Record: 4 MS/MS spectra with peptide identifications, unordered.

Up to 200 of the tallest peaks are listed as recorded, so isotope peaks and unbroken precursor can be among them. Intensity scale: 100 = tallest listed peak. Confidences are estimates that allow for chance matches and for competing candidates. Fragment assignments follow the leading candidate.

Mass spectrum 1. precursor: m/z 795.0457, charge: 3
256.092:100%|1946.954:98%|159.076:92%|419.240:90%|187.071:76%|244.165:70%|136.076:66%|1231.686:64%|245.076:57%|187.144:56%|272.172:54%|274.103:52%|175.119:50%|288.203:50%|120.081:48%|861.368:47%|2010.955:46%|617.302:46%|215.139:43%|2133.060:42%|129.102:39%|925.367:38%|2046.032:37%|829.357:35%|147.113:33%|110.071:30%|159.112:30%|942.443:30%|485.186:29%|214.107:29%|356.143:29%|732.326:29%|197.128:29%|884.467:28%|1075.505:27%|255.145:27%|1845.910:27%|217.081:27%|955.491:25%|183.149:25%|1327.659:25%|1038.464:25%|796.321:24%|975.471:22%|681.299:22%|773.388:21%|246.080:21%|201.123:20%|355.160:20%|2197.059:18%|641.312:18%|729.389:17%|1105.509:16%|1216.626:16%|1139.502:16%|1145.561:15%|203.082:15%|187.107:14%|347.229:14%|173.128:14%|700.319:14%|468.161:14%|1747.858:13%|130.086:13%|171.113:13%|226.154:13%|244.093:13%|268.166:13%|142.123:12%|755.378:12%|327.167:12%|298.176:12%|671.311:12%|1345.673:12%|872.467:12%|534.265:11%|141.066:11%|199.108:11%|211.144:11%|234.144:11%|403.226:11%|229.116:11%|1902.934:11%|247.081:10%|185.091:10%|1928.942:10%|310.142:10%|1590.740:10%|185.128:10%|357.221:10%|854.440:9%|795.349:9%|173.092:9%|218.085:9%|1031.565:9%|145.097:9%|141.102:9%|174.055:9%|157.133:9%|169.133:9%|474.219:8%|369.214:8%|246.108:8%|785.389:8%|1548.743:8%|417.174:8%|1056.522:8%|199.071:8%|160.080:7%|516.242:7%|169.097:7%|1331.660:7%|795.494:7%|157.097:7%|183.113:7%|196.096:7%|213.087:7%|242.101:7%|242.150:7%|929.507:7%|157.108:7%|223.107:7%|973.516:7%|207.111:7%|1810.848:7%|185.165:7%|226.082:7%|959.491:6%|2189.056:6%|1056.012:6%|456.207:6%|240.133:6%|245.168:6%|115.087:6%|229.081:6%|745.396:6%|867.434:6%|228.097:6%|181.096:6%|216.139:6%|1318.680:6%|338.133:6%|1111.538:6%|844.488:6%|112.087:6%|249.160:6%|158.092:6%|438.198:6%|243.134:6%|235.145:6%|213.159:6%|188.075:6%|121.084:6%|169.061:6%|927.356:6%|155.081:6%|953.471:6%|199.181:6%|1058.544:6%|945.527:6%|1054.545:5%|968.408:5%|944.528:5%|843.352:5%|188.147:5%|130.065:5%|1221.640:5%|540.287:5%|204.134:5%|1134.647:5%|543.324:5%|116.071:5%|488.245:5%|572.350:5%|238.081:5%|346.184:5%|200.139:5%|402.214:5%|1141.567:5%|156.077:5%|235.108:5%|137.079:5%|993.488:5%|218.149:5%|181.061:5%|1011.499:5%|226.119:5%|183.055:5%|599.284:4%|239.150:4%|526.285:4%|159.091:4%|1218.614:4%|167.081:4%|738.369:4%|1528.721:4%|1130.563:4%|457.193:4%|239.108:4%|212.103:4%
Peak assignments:
- 175.119: y1 +R
- 272.172: y2 +P
- 419.240: y3 +F
- 534.265: y4 +D
- 681.299: y5 +M[+15.9949]
- 925.367: y7 +ED
- 1038.464: y8 +I
- 1139.502: y9 +T
- 1810.848: y14
- 2010.955: y16 +TV
- 2197.059: y18 +SV
- 187.071: b2 +DA
- 274.103: b3 +S
- 474.219: b5 +VT
- 729.389: b7 +VR
- 1145.561: b10 +PTW[+31.9898]
- 1345.673: b12 +VT
- 157.108: y1-H2O
- 158.092: y1-NH3
- 255.145: y2-NH3
- 402.214: y3-NH3
- 617.302: y5-CH4SO
- 732.326: y6-CH4SO
- 861.368: y7-CH4SO
- 1075.505: y9-CH4SO
- 1590.740: y13-CH4SO
- 1845.910: y15-CH4SO
- 1946.954: y16-CH4SO
- 2046.032: y17-CH4SO
- 2133.060: y18-CH4SO
- 169.061: b2-H2O
- 256.092: b3-H2O
- 355.160: b4-H2O
- 456.207: b5-H2O
- 1327.659: b12-H2O
- 159.076: a2
- 246.108: a3
- 357.221: int(TVR)
- 417.174: int(PTW[+31.9898])
- 516.242: int(PTW[+31.9898]V)
- 112.087: imm(R-NH3)
- 120.081: imm(F)
- 159.091: imm(W)
- 121.084: imm(F) 13C
- 160.080: a2 13C
- 188.075: b2 13C
Best match: DASVTVRPTW[+31.9898]VTIEDM[+15.9949]DFPR
Estimated probability: 85%
Could also be: none

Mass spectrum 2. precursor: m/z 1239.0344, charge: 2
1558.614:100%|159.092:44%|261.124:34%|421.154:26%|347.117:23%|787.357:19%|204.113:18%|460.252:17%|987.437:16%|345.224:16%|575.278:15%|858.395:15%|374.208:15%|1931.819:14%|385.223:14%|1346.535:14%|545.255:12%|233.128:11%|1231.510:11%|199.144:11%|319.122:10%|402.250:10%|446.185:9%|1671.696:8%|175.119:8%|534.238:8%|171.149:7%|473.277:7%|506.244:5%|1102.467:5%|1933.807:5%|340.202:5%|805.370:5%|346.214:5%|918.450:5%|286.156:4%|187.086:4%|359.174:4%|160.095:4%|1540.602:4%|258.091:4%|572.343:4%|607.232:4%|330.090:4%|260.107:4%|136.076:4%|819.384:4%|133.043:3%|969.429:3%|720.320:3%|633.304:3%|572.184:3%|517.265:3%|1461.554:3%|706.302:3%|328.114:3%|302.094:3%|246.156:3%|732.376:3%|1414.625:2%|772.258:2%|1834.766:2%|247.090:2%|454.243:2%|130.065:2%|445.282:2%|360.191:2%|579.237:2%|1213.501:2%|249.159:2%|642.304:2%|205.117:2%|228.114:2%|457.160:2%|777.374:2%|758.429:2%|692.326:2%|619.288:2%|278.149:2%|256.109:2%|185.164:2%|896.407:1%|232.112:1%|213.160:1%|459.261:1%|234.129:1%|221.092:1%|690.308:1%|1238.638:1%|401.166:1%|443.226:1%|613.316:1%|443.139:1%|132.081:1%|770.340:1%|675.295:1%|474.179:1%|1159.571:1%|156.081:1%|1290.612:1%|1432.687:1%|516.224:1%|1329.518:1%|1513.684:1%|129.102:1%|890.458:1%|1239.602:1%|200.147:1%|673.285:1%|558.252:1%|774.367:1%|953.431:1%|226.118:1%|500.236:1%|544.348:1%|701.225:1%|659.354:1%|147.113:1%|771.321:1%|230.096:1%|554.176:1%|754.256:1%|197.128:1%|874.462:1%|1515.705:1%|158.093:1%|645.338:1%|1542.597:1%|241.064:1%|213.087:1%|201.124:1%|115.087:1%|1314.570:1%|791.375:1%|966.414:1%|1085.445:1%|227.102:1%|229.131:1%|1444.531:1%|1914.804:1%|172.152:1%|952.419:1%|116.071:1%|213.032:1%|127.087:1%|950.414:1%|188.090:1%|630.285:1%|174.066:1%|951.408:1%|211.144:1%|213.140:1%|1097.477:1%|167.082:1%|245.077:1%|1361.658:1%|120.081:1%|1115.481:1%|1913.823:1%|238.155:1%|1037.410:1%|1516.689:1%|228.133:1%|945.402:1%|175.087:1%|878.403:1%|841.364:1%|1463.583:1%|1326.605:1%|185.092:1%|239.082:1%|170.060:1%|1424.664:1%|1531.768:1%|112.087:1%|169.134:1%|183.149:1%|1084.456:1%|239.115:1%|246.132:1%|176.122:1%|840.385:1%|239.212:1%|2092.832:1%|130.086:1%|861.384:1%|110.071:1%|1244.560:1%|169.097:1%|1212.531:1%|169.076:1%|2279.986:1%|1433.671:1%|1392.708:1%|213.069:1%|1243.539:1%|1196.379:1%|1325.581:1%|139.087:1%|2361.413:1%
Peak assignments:
- 175.119: y1 +R
- 246.156: y2 +A
- 345.224: y3 +V
- 460.252: y4 +D
- 575.278: y5 +D
- 690.308: y6 +D
- 787.357: y7 +P
- 858.395: y8 +A
- 987.437: y9 +E
- 1102.467: y10 +D
- 1231.510: y11 +E
- 1346.535: y12 +D
- 1461.554: y13 +D
- 1558.614: y14 +P
- 1671.696: y15 +I
- 1834.766: y16 +Y
- 1931.819: y17 +P
- 966.414: y17++
- 199.144: b2 +VV
- 385.223: b3 +W
- 545.255: b4 +C[+57.0215]
- 642.304: b5 +P
- 805.370: b6 +Y
- 918.450: b7 +I
- 158.093: y1-NH3
- 229.131: y2-NH3
- 443.226: y4-NH3
- 558.252: y5-NH3
- 673.285: y6-NH3
- 840.385: y8-H2O
- 841.364: y8-NH3
- 969.429: y9-H2O
- 1084.456: y10-H2O
- 1085.445: y10-NH3
- 1213.501: y11-H2O
- 1329.518: y12-NH3
- 1444.531: y13-NH3
- 1540.602: y14-H2O
- 171.149: a2
- 777.374: a6
- 890.458: a7
- 169.097: int(AP)
- 183.149: int(IP-CO)
- 185.092: int(PD-CO)
- 211.144: int(IP)
- 213.087: int(PD)
- 230.096: int(C[+57.0215]P-CO)
- 233.128: int(PY-CO)
- 245.077: int(DE)
- 258.091: int(C[+57.0215]P)
- 261.124: int(PY)
- 286.156: int(VW)
- 319.122: int(WC[+57.0215]-CO)
- 328.114: int(PDD)
- 347.117: int(WC[+57.0215])
- 374.208: int(PYI)
- 401.166: int(DDVA)
- 421.154: int(C[+57.0215]PY)
- 443.139: int(PDDD)
- 446.185: int(VWC[+57.0215])
- 457.160: int(PDDE)
- 534.238: int(C[+57.0215]PYI)
- 572.184: int(PDDED)
- 607.232: int(WC[+57.0215]PY)
- 701.225: int(PDDEDE)
- 112.087: imm(R-NH3)
- 133.043: imm(C(cam))
- 136.076: imm(Y)
- 159.092: imm(W)
- 160.095: imm(W) 13C
- 172.152: a2 13C
- 176.122: y1 13C
- 200.147: b2 13C
- 234.129: int(PY-CO) 13C
Best match: VVWC[+57.0215]PYIPDDEDEAPDDDVAR with an M+1 precursor
Estimated probability: 99%
Could also be: none

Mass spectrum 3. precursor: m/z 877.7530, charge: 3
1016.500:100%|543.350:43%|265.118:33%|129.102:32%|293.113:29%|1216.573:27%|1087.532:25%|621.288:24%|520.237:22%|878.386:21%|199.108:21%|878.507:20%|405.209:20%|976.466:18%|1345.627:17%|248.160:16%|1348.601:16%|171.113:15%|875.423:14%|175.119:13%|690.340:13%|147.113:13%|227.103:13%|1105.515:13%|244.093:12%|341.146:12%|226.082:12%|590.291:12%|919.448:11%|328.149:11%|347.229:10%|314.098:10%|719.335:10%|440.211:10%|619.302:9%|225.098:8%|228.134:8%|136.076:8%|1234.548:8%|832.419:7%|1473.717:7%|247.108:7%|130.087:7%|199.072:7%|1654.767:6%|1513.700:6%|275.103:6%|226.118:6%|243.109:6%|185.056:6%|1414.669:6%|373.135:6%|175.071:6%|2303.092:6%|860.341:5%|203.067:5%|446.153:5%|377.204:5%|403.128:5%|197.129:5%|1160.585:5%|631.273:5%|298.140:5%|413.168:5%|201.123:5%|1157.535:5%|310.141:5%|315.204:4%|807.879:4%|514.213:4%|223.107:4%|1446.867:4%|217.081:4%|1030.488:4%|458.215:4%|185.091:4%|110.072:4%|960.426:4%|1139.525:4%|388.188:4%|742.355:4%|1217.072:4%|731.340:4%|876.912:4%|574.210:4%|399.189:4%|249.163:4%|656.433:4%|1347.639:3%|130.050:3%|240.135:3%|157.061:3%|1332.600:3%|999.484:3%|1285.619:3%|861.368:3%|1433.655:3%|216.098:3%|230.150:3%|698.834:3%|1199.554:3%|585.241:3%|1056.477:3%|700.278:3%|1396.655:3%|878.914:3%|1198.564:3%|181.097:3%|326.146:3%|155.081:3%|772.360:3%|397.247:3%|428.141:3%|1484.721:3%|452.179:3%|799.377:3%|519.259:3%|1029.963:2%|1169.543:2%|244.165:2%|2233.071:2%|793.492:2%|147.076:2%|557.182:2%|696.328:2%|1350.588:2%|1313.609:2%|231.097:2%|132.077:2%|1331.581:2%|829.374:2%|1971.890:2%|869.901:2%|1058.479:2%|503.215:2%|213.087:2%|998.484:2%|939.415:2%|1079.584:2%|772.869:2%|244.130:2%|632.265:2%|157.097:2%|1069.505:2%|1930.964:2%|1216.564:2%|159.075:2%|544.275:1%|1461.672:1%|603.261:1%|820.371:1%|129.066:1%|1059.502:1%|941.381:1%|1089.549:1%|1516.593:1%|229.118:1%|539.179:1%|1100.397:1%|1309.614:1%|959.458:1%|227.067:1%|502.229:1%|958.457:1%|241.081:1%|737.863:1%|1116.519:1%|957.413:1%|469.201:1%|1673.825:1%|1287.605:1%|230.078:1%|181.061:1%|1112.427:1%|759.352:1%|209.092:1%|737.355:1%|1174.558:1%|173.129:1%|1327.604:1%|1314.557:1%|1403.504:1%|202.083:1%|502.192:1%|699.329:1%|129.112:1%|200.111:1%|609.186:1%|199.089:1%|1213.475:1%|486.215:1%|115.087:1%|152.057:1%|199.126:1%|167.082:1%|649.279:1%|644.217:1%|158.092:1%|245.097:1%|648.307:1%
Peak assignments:
- 175.119: y1 +R
- 405.209: y3 +TE
- 519.259: y4 +N
- 590.291: y5 +A
- 719.335: y6 +E
- 832.419: y7 +I
- 919.448: y8 +S
- 1016.500: y9 +P
- 1087.532: y10 +A
- 544.275: y10++
- 1216.573: y11 +E
- 1345.627: y12 +E
- 1473.717: y13 +K
- 737.355: y13++
- 1673.825: y15 +TV
- 1930.964: y17 +KE
- 1116.519: y20++ +DAD
- 2303.092: y21 +A
- 199.108: b2 +TP
- 328.149: b3 +E
- 399.189: b4 +A
- 514.213: b5 +D
- 585.241: b6 +A
- 700.278: b7 +D
- 957.413: b9 +KE
- 1058.479: b10 +T
- 1157.535: b11 +V
- 1285.619: b12 +K
- 1414.669: b13 +E
- 772.360: b14++ +E
- 807.879: b15++ +A
- 158.092: y1-NH3
- 388.188: y3-NH3
- 502.229: y4-NH3
- 998.484: y9-H2O
- 999.484: y9-NH3
- 1198.564: y11-H2O
- 1199.554: y11-NH3
- 1327.604: y12-H2O
- 181.097: b2-H2O
- 310.141: b3-H2O
- 939.415: b9-H2O
- 1139.525: b11-H2O
- 1396.655: b13-H2O
- 698.834: b13-H2O++
- 799.377: b15-NH3++
- 171.113: a2
- 486.215: a5
- 298.140: int(PEA)
- 373.135: int(ADAD)
- 413.168: int(PEAD)
- 129.112: imm(R)
- 200.111: b2 13C
- 699.329: b13-H2O++ 13C
- 737.863: y13++ 13C
Best match: TPEADADKETVKEEAPSIEANTER with an M+1 precursor
Estimated probability: 99%
Could also be: none

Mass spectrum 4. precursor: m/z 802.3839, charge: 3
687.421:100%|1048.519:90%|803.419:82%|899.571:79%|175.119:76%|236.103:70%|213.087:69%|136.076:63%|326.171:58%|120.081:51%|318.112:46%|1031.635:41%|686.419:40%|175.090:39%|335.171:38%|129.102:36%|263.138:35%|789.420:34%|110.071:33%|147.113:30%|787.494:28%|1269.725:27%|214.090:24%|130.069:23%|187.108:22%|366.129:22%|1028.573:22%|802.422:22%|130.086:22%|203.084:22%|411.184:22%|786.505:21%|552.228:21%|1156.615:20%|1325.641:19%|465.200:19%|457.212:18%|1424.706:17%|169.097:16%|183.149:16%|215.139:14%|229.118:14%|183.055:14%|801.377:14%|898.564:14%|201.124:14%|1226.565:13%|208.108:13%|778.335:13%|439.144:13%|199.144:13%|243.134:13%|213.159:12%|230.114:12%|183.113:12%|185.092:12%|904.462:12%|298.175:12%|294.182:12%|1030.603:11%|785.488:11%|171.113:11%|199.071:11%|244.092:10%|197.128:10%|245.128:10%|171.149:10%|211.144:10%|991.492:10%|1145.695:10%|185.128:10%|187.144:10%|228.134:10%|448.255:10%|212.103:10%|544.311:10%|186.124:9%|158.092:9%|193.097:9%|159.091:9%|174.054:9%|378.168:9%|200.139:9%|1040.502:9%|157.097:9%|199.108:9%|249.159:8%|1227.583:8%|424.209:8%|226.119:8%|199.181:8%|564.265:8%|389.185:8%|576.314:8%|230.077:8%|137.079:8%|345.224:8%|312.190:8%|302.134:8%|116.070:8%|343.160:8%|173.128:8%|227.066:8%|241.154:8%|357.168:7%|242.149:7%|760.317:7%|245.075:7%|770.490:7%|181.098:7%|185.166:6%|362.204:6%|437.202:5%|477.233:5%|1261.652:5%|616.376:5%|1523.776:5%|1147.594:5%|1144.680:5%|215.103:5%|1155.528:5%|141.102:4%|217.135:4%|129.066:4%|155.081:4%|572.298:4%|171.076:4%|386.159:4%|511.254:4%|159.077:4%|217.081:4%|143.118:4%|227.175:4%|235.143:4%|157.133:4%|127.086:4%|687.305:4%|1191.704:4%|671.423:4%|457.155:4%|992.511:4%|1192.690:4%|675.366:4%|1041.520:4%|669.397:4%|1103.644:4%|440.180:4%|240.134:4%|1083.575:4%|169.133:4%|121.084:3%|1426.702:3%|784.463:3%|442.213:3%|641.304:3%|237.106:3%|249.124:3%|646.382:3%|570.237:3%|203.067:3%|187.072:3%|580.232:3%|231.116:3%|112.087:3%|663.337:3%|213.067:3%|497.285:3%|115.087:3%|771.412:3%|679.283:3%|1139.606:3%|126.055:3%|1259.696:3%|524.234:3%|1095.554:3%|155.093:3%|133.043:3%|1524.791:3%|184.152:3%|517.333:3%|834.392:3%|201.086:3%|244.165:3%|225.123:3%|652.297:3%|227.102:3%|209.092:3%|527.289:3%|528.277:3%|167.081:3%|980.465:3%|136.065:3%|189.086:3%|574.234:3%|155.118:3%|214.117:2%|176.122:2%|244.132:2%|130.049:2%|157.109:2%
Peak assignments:
- 147.113: y1 +K
- 517.333: y4 +EIK
- 646.382: y5 +E
- 1040.502: y8 +SC[+57.0215]F
- 1155.528: y9 +D
- 1226.565: y10 +A
- 1325.641: y11 +V
- 1424.706: y12 +V
- 1523.776: y13 +V
- 203.084: b2 +MA
- 318.112: b3 +D
- 129.102: y1-H2O
- 130.086: y1-NH3
- 175.090: a2
- 120.081: imm(F)
- 133.043: imm(C(cam))
- 136.076: imm(Y)
- 121.084: imm(F) 13C
- 137.079: imm(Y) 13C
- 1524.791: y13 13C
Best match: MADVSDYVVVVADSC[+57.0215]FEEIKK with an M+1 precursor
Estimated probability: 90%
Could also be: none

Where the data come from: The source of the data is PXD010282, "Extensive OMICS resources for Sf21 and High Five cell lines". Species listed for the study: Spodoptera frugiperda and Trichoplusia ni. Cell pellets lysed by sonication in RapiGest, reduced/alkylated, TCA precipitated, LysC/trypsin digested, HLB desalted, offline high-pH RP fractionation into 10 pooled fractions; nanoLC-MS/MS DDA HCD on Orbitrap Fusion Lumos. Digest: trypsin. These are deconvoluted peaks, so an ion of higher charge, the precursor included, can appear at its 1+ m/z.